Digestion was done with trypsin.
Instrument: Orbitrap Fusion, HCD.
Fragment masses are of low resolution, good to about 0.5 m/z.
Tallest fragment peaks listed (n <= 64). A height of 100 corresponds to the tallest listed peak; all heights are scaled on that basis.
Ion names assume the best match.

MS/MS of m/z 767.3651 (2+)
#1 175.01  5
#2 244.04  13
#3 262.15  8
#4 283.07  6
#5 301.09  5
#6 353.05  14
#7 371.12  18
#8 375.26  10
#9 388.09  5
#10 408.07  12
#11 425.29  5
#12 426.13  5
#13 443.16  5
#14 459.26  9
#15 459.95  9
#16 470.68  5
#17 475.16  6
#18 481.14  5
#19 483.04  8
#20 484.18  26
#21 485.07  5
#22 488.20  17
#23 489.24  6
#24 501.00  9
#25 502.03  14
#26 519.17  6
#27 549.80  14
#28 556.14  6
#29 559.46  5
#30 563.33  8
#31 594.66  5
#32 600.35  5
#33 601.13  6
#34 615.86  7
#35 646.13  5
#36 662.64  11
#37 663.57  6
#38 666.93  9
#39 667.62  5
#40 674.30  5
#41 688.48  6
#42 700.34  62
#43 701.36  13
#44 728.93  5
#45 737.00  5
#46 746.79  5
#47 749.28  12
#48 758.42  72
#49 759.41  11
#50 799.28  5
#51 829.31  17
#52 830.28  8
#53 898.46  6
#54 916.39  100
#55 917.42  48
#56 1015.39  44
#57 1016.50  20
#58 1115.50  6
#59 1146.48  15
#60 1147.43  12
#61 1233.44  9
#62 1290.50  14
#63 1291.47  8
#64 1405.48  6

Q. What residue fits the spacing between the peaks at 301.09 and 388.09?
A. Gap 87.00: serine (S), residue mass 87.03.

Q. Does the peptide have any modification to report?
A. No.

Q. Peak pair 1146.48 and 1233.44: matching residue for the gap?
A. Delta = 86.96; match: serine (S) (residue mass 87.03).

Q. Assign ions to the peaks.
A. {"175.01": "y1", "244.04": "b2 or y2-18", "262.15": "y2", "283.07": "b3-18", "301.09": "b3", "371.12": "b4-17", "375.26": "y3", "388.09": "b4", "488.20": "y4", "489.24": "y4 M+1", "501.00": "b5-18", "502.03": "b5-17", "519.17": "b5", "601.13": "b6-17", "700.34": "y6", "701.36": "y6 M+1", "758.42": "p-18(2+)", "829.31": "y7", "830.28": "y7 M+1", "898.46": "y8-18", "916.39": "y8", "917.42": "y8 M+1", "1015.39": "y9", "1016.50": "y9 M+1", "1146.48": "y10", "1147.43": "y10 M+1", "1233.44": "y11", "1290.50": "y12", "1291.47": "y12 M+1", "1405.48": "y13"}

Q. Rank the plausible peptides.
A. QDGSMVSEPDIISR
Chance of being right: 99%

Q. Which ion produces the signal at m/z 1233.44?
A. At m/z 1233.44: y11, corresponding to the last 11 residues (SMVSEPDIISR), charge 1+.

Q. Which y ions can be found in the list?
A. y1, y2, y3, y4, y6, y7, y8, y9, y10, y11, y12 and y13.

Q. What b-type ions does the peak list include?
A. b3, b4 and b5.